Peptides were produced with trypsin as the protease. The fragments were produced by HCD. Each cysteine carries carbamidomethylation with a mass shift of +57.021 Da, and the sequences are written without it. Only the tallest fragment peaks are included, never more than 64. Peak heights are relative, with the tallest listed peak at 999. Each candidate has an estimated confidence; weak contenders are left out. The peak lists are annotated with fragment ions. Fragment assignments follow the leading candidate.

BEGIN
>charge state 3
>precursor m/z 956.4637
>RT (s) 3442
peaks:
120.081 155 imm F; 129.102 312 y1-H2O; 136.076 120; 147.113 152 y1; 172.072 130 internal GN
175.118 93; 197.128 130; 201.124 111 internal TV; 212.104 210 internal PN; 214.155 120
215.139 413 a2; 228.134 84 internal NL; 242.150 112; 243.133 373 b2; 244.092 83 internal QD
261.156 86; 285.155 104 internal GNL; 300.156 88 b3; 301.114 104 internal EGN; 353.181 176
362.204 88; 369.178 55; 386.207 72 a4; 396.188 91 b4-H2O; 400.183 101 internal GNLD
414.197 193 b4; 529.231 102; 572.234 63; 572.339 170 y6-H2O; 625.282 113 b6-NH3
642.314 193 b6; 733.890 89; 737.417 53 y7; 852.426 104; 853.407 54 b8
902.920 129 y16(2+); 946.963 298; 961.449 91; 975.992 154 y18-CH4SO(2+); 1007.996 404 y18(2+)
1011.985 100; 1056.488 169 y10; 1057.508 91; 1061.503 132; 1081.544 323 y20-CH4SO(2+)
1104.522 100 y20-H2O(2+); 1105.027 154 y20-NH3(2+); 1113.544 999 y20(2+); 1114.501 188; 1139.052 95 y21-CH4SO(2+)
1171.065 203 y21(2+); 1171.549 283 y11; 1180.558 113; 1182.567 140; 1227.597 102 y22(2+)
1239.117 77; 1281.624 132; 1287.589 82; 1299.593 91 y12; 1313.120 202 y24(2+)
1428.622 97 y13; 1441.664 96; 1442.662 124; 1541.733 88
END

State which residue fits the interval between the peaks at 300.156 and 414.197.
Measured gap 114.041 versus residue mass 114.043: a match to asparagine (N).

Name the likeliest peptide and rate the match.
IEGNLDPNPITFKEQDGM(+15.99)DFAATTVK (confidence 0.99)